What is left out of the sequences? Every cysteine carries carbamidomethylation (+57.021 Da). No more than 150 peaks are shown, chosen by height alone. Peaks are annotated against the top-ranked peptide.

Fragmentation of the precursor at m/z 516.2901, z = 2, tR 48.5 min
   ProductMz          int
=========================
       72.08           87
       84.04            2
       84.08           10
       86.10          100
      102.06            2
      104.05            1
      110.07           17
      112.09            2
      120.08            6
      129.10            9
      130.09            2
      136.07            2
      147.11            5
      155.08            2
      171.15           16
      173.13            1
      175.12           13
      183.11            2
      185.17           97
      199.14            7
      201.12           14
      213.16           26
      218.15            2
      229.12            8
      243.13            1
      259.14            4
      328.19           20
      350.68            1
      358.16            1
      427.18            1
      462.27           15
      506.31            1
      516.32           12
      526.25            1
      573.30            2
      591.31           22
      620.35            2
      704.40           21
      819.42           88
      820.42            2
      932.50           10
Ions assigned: [(72.08, "immonium V"), (84.04, "immonium E-18"), (86.10, "immonium L/I"), (102.06, "immonium E"), (112.09, "immonium R-17"), (173.13, "VT-28 internal"), (175.12, "y_1"), (183.11, "VT-18 internal"), (185.17, "a_2"), (201.12, "VT internal"), (213.16, "b_2"), (229.12, "ID internal"), (243.13, "IE internal"), (259.14, "y_2-17"), (328.19, "b_3"), (358.16, "DIE internal"), (462.27, "y_4"), (573.30, "y_5-18"), (591.31, "y_5"), (704.40, "y_6"), (819.42, "y_7"), (820.42, "y_7+i"), (932.50, "y_8")]
Top candidate: VIDIESVTR (prob. 99%)
Modified residues: none
Theoretical neutral mass: 1030.5659 Da
Precursor error: -0.2 ppm
Explained intensity: 85%
Bond coverage: 6 of 8
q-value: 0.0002
Measured neutral mass: 1030.566 Da
Order not fixed by the main ion series: S6-T8

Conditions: Species of origin: Microbacterium sp. The proteins were cleaved with trypsin. Recorded on Q Exactive HF.